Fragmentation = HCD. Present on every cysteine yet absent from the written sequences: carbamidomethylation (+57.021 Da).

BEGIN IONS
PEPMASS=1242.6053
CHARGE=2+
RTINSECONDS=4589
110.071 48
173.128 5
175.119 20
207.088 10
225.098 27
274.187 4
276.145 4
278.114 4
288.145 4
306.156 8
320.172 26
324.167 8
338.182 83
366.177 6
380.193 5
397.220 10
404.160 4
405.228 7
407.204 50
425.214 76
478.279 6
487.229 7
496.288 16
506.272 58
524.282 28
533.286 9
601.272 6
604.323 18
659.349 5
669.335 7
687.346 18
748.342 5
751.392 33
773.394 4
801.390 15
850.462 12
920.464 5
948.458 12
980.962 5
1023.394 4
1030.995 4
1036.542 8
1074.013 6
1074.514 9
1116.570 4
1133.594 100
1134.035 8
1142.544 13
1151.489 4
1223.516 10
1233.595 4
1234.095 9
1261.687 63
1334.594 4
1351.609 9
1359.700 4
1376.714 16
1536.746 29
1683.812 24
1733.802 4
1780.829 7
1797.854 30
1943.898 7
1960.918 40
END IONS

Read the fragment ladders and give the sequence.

The precursor at m/z 1242.6053, charge 2+, has a neutral mass of 2483.196 Da.

The y series goes from the C-terminus, and its starting value is water plus a proton (19.018):
y1 175.119: +156.101 = R
y2 274.187: +99.068 = V
y3 405.228: +131.041 = M
y4 533.286: +128.058 = Q
y5 604.323: +71.037 = A
y6 751.392: +147.069 = F
y7 850.462: +99.070 = V
y8 1036.542: +186.080 = W
y9 1133.594: +97.052 = P
y10 1261.687: +128.093 = K
y11 1376.714: +115.027 = D
y12 1536.746: +160.032 = C(+57.02)
y13 1683.812: +147.066 = F
y14 1797.854: +114.042 = N
y15 1960.918: +163.064 = Y
Last y ion to MH+: 523.29 = an unresolved gap

b fragments, read from the N-terminus, starting with one proton (1.007):
b 338.182: +337.175 = an unresolved gap
b 425.214: +87.032 = S
b 524.282: +99.068 = V
b 687.346: +163.064 = Y
b 801.390: +114.044 = N
b 948.458: +147.068 = F
b 1223.516: +275.058 = possibly C(+57.02) + D (order not shown)
b 1351.609: +128.093 = K
b 1733.802: +382.193 = an unresolved gap

Combined: <gap 337.175>SVYNFCDKPWVFAQMVR. These steps give only the mass of each gap.

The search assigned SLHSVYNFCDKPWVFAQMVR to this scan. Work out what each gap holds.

SLH accounts for the 337.175 gap (calc. 337.175).
Total: 2483.188 Da calculated, 2483.196 Da from the precursor.

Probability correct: 99%
Assignments: 175.12 is y1; 274.19 is y2; 405.23 is y3; 533.29 is y4; 604.32 is y5; 751.39 is y6; 850.46 is y7; 1036.54 is y8; 1133.59 is y9; 1261.69 is y10; 1376.71 is y11; 1536.75 is y12; 1683.81 is y13; 1797.85 is y14; 1960.92 is y15; 980.96 is y15 2+; 1074.01 is y17 2+; 1142.54 is y18 2+; 338.18 is b3; 425.21 is b4; 524.28 is b5; 687.35 is b6; 801.39 is b7; 948.46 is b8; 1223.52 is b10; 1351.61 is b11; 1733.80 is b14; 1116.57 is y9-NH3; 1359.70 is y11-NH3; 1780.83 is y14-NH3; 1943.90 is y15-NH3; 1134.04 is y18-NH3 2+; 320.17 is b3-H2O; 407.20 is b4-H2O; 506.27 is b5-H2O; 669.34 is b6-H2O; 1334.59 is b11-NH3; 173.13 is a2; 397.22 is a4; 496.29 is a5; 659.35 is a6; 773.39 is a7; 920.46 is a8; 1233.60 is parent-H2O 2+; 1234.10 is parent-NH3 2+; 207.09 is internal HS-H2O; 225.10 is internal HS; 278.11 is internal YN; 306.16 is internal HSV-H2O; 324.17 is internal HSV; 404.16 is internal CDK; 487.23 is internal HSVY; 110.07 is imm(H); 1074.51 is y17 2+ isotope